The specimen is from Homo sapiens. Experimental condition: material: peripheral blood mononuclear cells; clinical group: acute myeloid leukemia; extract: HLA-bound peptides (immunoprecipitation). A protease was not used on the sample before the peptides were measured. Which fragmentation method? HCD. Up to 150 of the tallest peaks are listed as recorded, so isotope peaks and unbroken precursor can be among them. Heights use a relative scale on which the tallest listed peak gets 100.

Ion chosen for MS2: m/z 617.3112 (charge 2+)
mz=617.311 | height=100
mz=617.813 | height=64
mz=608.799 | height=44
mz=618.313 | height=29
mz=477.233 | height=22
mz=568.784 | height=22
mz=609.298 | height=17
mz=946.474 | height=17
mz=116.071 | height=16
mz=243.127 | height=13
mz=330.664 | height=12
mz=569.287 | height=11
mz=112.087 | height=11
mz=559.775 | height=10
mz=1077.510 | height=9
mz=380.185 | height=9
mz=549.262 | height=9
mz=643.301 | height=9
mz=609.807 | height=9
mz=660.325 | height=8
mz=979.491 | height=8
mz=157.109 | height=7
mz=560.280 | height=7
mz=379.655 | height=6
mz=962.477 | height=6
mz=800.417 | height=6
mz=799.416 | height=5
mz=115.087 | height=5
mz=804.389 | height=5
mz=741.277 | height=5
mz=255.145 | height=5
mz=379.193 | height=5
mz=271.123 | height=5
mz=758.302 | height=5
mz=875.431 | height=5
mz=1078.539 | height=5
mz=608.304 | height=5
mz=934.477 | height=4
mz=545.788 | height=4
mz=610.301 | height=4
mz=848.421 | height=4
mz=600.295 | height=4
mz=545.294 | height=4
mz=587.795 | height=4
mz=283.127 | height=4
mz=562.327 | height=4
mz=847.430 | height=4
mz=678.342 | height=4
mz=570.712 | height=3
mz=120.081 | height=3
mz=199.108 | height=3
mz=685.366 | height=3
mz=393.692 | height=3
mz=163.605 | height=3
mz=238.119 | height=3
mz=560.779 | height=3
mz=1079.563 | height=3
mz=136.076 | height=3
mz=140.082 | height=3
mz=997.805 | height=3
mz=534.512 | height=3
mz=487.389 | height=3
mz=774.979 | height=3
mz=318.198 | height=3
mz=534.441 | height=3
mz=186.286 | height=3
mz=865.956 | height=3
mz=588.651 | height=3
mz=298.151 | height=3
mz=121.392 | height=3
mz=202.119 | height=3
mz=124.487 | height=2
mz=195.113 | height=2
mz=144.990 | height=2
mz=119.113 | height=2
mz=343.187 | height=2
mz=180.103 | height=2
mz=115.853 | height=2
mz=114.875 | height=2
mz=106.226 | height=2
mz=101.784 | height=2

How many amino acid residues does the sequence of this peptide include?
It contains 12 residues.

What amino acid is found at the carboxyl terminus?
P = proline.

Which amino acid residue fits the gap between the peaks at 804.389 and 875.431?
They sit 71.042 apart, and that matches alanine (A) (residue mass 71.037).

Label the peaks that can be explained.
116.071,y1 +P
685.366,y7
343.187,y7^2+
799.416,y9 +GG
946.474,y10 +F
1077.510,y11 +M
549.262,b5
804.389,b8 +PGT
875.431,b9 +A
559.775,b11^2+ +SR
255.145,y2-NH3
271.123,b2-NH3
393.692,b8-H2O^2+
847.430,a9
608.304,parent-H2O^2+
608.799,parent-NH3^2+
617.311,parent^2+
112.087,imm(R-NH3)
120.081,imm(F)
560.280,b11^2+ 13C
560.779,b11^2+ 13C2
609.298,parent-NH3^2+ 13C
617.813,parent^2+ 13C
618.313,parent^2+ 13C2
800.417,y9 13C

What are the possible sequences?
RMFGGPGTASRP
Conf.: very strong, 99%
Competing matches: none found

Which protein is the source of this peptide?
Vimentin (VIM, P08670), residues 13 to 24.